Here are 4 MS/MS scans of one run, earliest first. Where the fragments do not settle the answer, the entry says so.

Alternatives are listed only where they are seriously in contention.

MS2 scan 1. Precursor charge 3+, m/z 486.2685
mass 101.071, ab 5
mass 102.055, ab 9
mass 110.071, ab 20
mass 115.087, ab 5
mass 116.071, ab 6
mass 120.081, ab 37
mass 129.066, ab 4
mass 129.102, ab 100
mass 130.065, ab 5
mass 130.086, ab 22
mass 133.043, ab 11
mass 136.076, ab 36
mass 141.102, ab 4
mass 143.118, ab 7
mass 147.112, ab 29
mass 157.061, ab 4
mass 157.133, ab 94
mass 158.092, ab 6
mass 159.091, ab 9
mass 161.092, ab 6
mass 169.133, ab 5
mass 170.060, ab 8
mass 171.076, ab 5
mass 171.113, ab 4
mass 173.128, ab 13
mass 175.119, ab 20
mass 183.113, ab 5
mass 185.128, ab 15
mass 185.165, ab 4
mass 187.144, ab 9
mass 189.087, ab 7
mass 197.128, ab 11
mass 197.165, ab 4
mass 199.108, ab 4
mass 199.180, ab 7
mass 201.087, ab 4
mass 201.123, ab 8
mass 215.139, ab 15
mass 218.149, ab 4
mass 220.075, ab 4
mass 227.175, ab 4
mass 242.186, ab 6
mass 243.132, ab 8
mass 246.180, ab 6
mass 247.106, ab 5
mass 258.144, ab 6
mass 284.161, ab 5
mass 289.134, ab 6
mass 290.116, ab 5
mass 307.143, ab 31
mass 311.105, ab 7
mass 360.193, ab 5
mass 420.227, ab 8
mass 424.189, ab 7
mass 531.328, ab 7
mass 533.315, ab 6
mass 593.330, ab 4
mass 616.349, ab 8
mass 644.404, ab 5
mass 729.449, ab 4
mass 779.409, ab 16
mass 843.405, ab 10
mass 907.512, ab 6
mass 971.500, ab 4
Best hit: AITSLKYM[+15.9949]LLC[+57.0215]K 0.99
Matched peaks: [(129.102, "y1-H2O"), (130.086, "y1-NH3"), (133.043, "imm(C(cam))"), (136.076, "imm(Y)"), (147.112, "y1"), (157.133, "a2"), (185.128, "b2"), (289.134, "y2-H2O"), (290.116, "y2-NH3"), (307.143, "y2"), (420.227, "y3"), (424.189, "int. YM[+15.9949]L"), (533.315, "y4"), (616.349, "y5-CH4SO"), (779.409, "y6-CH4SO"), (843.405, "y6"), (971.500, "y7")]

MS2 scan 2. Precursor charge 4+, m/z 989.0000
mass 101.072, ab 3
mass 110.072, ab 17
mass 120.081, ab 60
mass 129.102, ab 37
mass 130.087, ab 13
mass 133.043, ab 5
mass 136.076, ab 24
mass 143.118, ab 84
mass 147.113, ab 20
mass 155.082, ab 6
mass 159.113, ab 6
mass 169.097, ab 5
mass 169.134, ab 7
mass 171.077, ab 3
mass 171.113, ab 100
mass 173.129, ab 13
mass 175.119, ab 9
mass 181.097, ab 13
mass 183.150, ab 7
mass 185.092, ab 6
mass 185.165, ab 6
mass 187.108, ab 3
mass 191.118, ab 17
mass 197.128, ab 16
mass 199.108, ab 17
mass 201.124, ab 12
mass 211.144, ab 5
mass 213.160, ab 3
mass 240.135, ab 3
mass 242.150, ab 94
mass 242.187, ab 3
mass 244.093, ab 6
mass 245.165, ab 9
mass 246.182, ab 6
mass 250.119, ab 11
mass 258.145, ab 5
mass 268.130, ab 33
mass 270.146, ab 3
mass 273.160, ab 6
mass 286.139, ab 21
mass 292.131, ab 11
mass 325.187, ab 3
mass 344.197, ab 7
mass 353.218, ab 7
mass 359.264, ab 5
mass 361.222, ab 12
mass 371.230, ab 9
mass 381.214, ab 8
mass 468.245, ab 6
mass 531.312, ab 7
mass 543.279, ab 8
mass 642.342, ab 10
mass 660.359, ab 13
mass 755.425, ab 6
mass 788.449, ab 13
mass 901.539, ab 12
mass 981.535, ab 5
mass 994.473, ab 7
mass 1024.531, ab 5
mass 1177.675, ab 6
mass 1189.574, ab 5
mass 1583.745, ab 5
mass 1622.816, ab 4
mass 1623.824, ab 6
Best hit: GIAFPTSISVNNC[+57.0215]VC[+57.0215]HFSPLKSDQDYILKEGDLVK via the M+1 peak 0.80; none of these 0.20
Matched peaks: [(101.072, "imm(Q)"), (110.072, "imm(H)"), (120.081, "imm(F)"), (129.102, "y1-H2O"), (130.087, "y1-NH3"), (133.043, "imm(C(cam))"), (136.076, "imm(Y)"), (143.118, "a2"), (147.113, "y1"), (159.113, "int. SV-CO"), (169.097, "int. SV-H2O"), (171.113, "b2"), (173.129, "int. SI-CO"), (181.097, "int. PT-H2O"), (183.150, "int. PL-CO"), (185.092, "int. SP"), (185.165, "int. LV-CO"), (187.108, "int. SV"), (199.108, "int. PT"), (201.124, "int. SI"), (211.144, "int. PL"), (213.160, "int. LV"), (240.135, "int. KE-H2O"), (242.150, "b3"), (242.187, "int. LK"), (244.093, "int. DQ"), (246.182, "y2"), (258.145, "int. KE"), (268.130, "int. PTS-H2O"), (286.139, "int. PTS"), (353.218, "int. LKE-H2O"), (359.264, "y3"), (371.230, "int. LKE"), (531.312, "y5"), (642.342, "y6-H2O"), (660.359, "y6"), (788.449, "y7"), (901.539, "y8"), (1024.531, "y18^2"), (1177.675, "y10"), (1622.816, "y14"), (1623.824, "y14 iso1")]

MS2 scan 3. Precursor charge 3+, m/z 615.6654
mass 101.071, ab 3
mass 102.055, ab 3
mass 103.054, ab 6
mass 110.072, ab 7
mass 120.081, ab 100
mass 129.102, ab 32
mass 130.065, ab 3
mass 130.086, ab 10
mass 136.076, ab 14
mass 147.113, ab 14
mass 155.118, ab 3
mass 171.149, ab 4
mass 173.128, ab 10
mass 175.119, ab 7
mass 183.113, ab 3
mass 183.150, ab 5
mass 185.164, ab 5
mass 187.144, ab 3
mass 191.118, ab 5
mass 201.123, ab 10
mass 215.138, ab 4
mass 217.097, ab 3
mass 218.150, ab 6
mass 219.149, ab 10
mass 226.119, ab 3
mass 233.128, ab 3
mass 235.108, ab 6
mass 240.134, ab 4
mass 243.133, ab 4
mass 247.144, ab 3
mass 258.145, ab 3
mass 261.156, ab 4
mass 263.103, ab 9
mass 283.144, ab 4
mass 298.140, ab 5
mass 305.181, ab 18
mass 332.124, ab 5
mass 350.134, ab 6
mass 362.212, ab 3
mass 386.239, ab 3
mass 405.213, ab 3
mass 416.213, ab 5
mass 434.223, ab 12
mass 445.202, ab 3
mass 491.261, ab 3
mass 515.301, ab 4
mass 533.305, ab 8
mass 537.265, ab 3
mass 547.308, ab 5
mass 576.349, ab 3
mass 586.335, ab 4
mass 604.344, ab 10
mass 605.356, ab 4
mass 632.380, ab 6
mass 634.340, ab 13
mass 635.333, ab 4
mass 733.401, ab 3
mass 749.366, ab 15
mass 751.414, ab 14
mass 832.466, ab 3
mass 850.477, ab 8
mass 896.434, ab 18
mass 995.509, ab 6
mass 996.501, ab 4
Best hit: AFKGSIFVVFDSIESAK 0.99
Matched peaks: [(102.055, "imm(E)"), (120.081, "imm(F)"), (129.102, "y1-H2O"), (130.086, "y1-NH3"), (147.113, "y1"), (191.118, "a2"), (201.123, "y2-NH3"), (215.138, "int. IE-CO"), (218.150, "y2"), (219.149, "int. FV-CO"), (235.108, "int. FD-CO"), (240.134, "int. GSI-H2O"), (243.133, "int. IE"), (247.144, "int. FV"), (258.145, "int. GSI"), (263.103, "int. FD"), (305.181, "y3"), (332.124, "int. FDS-H2O"), (350.134, "int. FDS"), (386.239, "int. KGSI"), (405.213, "int. GSIF"), (416.213, "y4-H2O"), (434.223, "y4"), (491.261, "b5"), (547.308, "y5"), (576.349, "a6"), (586.335, "b6-H2O"), (604.344, "b6"), (634.340, "y6"), (733.401, "b7-H2O"), (749.366, "y7"), (751.414, "b7"), (832.466, "b8-H2O"), (850.477, "b8"), (896.434, "y8"), (995.509, "y9")]

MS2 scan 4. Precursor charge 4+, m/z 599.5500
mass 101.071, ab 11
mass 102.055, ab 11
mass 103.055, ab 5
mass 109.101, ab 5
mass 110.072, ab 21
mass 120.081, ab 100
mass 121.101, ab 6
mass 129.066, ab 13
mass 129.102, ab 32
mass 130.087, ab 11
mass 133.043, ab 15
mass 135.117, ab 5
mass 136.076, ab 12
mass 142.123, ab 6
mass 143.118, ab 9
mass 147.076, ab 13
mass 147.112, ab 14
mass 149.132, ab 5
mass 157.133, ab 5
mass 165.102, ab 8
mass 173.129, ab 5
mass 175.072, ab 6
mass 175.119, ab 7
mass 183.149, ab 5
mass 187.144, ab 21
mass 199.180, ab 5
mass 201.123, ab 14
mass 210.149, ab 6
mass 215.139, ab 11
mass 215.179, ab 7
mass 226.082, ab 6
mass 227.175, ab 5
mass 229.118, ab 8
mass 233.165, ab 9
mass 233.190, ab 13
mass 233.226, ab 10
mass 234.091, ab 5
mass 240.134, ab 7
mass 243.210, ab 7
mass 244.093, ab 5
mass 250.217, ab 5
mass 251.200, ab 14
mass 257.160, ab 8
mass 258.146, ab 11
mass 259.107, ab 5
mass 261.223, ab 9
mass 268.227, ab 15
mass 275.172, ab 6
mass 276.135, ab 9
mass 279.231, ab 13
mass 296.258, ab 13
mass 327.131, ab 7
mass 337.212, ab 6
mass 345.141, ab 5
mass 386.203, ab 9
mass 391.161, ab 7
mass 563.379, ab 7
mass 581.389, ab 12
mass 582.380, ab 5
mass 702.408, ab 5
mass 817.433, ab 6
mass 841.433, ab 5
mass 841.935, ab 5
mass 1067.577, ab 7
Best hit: SSC[+57.0215]TLFQDIFQHLDKAVEQK via the M+1 peak 0.90
Matched peaks: [(101.071, "imm(Q)"), (102.055, "imm(E)"), (110.072, "imm(H)"), (120.081, "imm(F)"), (129.102, "y1-H2O"), (130.087, "y1-NH3"), (133.043, "imm(C(cam))"), (147.076, "a2"), (147.112, "y1"), (175.072, "b2"), (257.160, "y2-H2O"), (258.146, "y2-NH3"), (275.172, "y2"), (386.203, "y3-H2O"), (391.161, "int. FQD"), (702.408, "y6"), (817.433, "y7"), (841.433, "y14-NH3^2"), (841.935, "y14-NH3^2 iso1"), (1067.577, "y9")]

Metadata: Sample from Homo sapiens. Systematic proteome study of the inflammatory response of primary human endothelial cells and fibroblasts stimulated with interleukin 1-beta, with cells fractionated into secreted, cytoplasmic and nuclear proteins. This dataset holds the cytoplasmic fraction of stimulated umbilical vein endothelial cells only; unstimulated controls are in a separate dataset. Experimental condition: strain: HUVEC (primary human umbilical vein endothelial cells); material: endothelial cells; treatment: interleukin 1-beta; extract: cytoplasmic fraction; method: Q Exactive, data-dependent acquisition, label-free. Digest: trypsin. Fragmentation was done with HCD.